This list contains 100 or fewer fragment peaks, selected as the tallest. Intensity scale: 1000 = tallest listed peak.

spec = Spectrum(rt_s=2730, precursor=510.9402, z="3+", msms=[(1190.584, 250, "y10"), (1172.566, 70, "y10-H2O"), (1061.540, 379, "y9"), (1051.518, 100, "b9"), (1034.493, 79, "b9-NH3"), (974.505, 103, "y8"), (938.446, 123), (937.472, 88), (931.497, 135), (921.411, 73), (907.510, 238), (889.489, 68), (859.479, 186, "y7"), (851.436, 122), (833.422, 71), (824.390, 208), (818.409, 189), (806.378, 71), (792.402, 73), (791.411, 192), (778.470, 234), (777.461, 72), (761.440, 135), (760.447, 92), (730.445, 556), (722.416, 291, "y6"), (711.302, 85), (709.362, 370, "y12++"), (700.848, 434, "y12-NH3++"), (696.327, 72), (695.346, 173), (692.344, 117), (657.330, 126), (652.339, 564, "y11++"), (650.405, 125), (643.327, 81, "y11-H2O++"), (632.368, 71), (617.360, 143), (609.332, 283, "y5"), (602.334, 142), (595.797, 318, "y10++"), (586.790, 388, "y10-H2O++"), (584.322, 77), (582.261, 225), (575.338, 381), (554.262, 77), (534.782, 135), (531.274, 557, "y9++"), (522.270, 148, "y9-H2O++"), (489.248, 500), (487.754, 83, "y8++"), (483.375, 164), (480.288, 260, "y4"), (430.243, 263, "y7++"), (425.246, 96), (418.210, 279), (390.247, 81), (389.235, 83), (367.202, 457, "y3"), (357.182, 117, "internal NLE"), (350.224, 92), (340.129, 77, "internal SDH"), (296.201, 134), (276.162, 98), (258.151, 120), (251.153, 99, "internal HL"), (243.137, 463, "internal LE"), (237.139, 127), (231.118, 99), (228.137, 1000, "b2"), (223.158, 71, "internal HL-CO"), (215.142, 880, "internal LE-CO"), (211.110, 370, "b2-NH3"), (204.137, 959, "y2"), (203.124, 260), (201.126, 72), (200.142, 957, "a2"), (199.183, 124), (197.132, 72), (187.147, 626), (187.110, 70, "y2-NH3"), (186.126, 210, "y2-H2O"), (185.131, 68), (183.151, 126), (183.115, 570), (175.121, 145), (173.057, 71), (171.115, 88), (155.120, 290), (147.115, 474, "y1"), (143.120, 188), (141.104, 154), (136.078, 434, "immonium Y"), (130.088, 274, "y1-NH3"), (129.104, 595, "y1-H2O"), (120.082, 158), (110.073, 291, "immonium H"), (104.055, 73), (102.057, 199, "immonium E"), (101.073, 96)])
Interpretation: INLESDHLELYGK (near certain)
PTMs: none
Calculated monoisotopic mass: 1529.7726 Da
Share of listed intensity explained: 58%
Bond coverage: 12 of 12
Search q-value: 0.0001
Species: Carnobacterium maltaromaticum
Order not shown by the fragments: none

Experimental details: Five meat-spoiling bacteria (Brochothrix thermosphacta and four lactic acid bacteria of the genera Carnobacterium and Leuconostoc) were grown in a meat simulation medium under constant aeration with air, 100% N2, 30% CO2/70% O2 or 30% CO2/70% N2. The study asks how oxygen and carbon dioxide reshape each species' proteome, using label-free quantitative proteomics of exponential-phase cells from triplicate cultures. Conditions of this sample: material: bacterial cells; medium: meat simulation medium; time: exponential growth phase. For digestion, trypsin was used. Spectra were acquired by HCD fragmentation; the instrument was Q Exactive HF-X.